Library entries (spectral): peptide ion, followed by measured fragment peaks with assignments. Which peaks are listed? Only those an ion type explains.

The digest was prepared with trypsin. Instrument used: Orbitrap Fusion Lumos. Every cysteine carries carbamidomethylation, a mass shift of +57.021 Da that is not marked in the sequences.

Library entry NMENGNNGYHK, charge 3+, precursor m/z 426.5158
[102.055,31] Imm-E
[104.053,49] Imm-M
[110.071,100] Imm-H
[129.102,18] y1-H2O
[130.086,35] y1-NH3
[136.076,36] Imm-Y
[147.112,45] y1
[172.071,20] internal NG
[218.095,59] a2
[229.064,33] b2-NH3
[233.094,20] internal ME-CO
[246.090,12] b2
[261.089,14] internal ME
[266.160,50] y2-H2O
[284.171,98] y2
[301.132,25] internal YH
[358.149,22] internal GYH
[443.692,15] y8-NH3(2+)
[447.235,31] y3
[504.258,100] y4
[507.724,18] y9-H2O(2+)
[601.272,52] y5-NH3
[618.299,49] y5
[732.341,26] y6
[772.339,22] y7-NH3
[789.365,90] y7
[886.373,22] y8-NH3
[903.403,39] y8
[1015.431,20] y9-NH3
Certainty: very high, 99%

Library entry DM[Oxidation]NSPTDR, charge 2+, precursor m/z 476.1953
[175.118,68] y1
[199.071,14] b2-CH4SO
[263.069,29] b2
[488.243,76] y4
[575.277,57] y5
[672.295,19] y6-NH3
[689.320,100] y6
Certainty: very high, 99%

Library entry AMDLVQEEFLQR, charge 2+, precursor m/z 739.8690
[101.071,1] Imm-Q
[104.053,2] Imm-M
[120.081,2] Imm-F
[175.090,25] a2
[175.118,14] y1
[185.165,3] internal LV-CO
[201.123,10] internal DL-CO
[203.085,16] b2
[213.159,2] internal LV
[228.134,3] internal VQ
[229.117,9] internal DL
[233.164,1] internal FL-CO
[247.074,11] internal MD
[258.108,2] internal QE
[261.159,1] internal FL
[286.150,4] y2-NH3
[303.177,10] y2
[318.111,96] b3
[328.186,8] internal DLV
[357.177,1] internal VQE
[360.158,7] internal MDL
[387.149,6] internal QEE
[403.200,19] a4
[416.261,9] y3
[431.193,17] b4
[459.229,1] internal MDLV
[486.220,2] internal VQEE
[502.270,4] a5
[530.263,4] b5
[534.219,2] internal QEEF
[546.302,2] y4-NH3
[563.329,19] y4
[674.364,2] y5-H2O
[692.372,25] y5
[803.401,5] y6-H2O
[821.414,42] y6
[931.462,19] y7-H2O
[932.450,26] y7-NH3
[949.472,100] y7
[1048.540,60] y8
[1144.596,1] y9-NH3
[1161.624,13] y9
[1259.626,2] y10-NH3
[1276.651,23] y10
Certainty: very high, 99%

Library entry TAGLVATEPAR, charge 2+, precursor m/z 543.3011
[102.055,3] Imm-E
[143.118,7] internal GL-CO
[145.097,29] a2
[155.081,4] b2-H2O
[171.112,5] internal GL
[173.092,28] b2
[175.119,8] y1
[212.102,2] b3-H2O
[230.113,52] b3
[242.150,4] internal AGL
[270.182,4] internal GLV
[325.186,5] b4-H2O
[326.182,9] y3-NH3
[341.218,2] internal AGLV
[363.201,2] y7-H2O(2+)
[414.271,3] a5
[424.256,4] b5-H2O
[442.265,5] b5
[472.248,7] y4
[573.297,29] y5
[626.324,4] y6-H2O
[627.315,3] y6-NH3
[644.335,100] y6
[856.484,9] y8
[913.509,56] y9
[984.543,2] y10
Certainty: very high, 99%